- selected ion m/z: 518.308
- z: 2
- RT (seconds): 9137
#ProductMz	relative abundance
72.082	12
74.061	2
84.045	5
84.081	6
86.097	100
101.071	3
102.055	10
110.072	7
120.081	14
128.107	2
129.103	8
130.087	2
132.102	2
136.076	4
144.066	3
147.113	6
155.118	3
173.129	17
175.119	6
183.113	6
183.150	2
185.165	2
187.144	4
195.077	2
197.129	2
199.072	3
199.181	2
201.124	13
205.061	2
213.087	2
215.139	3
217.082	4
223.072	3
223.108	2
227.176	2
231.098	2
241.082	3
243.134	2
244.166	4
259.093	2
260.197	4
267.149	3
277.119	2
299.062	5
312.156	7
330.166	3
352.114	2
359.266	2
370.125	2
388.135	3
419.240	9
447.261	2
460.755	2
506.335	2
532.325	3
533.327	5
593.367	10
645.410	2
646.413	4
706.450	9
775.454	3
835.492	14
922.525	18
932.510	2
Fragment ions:
147.113 → y1
260.197 → y2
359.266 → y3
506.335 → y4
593.367 → y5
706.450 → y6
835.492 → y7
922.525 → y8
201.124 → b2
330.166 → b3
129.103 → y1-H2O
130.087 → y1-NH3
183.113 → b2-H2O
312.156 → b3-H2O
173.129 → a2
199.072 → internal SE-H2O
215.139 → internal EI-CO
217.082 → internal SE
243.134 → internal EI
447.261 → internal ISFV
72.082 → Imm-V
84.045 → Imm-E-H2O
84.081 → Imm-K-NH3
86.097 → Imm-L/I
102.055 → Imm-E
120.081 → Imm-F
Likeliest peptide: LSEISFVLK, 0.99
Modifications: none
Theoretical neutral mass: 1034.6012 Da
Matched intensity: 71%
Bond coverage: 8 of 8
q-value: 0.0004
Source protein: Protein MON2 homolog (mon2, Q9VLT1)
Residues: 1596-1604
Taxon: Drosophila melanogaster
Measured neutral mass: 1034.601 Da
Order not shown by the fragments: none

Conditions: The biological source of the sample is Drosophila melanogaster. The sample: strain: S2R+; material: cells; genotype: control knockdown (lacZ dsRNA). The peptides result from digestion with trypsin. Fragmentation was carried out by HCD, with Q Exactive Plus as the instrument.